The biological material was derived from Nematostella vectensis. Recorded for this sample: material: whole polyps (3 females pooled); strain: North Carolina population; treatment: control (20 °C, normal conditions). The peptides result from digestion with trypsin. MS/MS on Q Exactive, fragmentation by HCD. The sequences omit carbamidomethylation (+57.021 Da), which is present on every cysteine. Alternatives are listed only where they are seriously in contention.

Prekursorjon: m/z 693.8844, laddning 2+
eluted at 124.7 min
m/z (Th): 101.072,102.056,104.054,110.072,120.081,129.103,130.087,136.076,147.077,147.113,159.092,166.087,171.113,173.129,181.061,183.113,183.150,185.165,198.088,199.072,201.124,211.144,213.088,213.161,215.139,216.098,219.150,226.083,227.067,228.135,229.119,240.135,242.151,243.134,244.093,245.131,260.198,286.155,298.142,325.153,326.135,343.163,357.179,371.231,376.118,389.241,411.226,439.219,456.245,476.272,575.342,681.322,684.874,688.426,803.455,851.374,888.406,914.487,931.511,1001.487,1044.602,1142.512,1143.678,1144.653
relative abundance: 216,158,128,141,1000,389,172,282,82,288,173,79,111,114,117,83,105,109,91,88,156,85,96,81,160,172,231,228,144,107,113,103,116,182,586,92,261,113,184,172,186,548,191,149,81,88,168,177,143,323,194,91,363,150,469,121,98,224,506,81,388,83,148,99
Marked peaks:
* 101.072 = a1
* 102.056 = imm. E
* 129.103 = y1-H2O
* 130.087 = y1-NH3
* 147.113 = y1
* 185.165 = internal-VI-CO
* 201.124 = internal-DI-CO
* 213.161 = internal-VI
* 215.139 = internal-EI-CO
* 216.098 = a2
* 226.083 = b2-H2O
* 227.067 = b2-NH3
* 229.119 = internal-DI
* 242.151 = internal-IQ
* 243.134 = internal-EI
* 244.093 = b2
* 260.198 = y2
* 325.153 = b3-H2O
* 326.135 = b3-NH3
* 343.163 = b3
* 357.179 = internal-IQD
* 371.231 = y3-H2O
* 389.241 = y3
* 439.219 = b4-NH3
* 456.245 = b4
* 476.272 = y4
* 575.342 = y5
* 681.322 = b6-H2O
* 684.874 = prec-H2O^2+
* 688.426 = y6
* 803.455 = y7
* 914.487 = y8-NH3
* 931.511 = y8
* 1044.602 = y9
* 1143.678 = y10
Best candidate: QDVIQDIVSEIK (99%)
Mods: none; Elemental formula: C60H103N15O22; Calculated monoisotopic mass: 1385.7402 Da; Error: +10.1 ppm; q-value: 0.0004; Protein: Vitellogenin (NEMVEDRAFT_v1g205229, A7S177); Taxon: Nematostella vectensis; Neutral mass: 1385.754 Da; Residues the ladder does not order: Q1-D2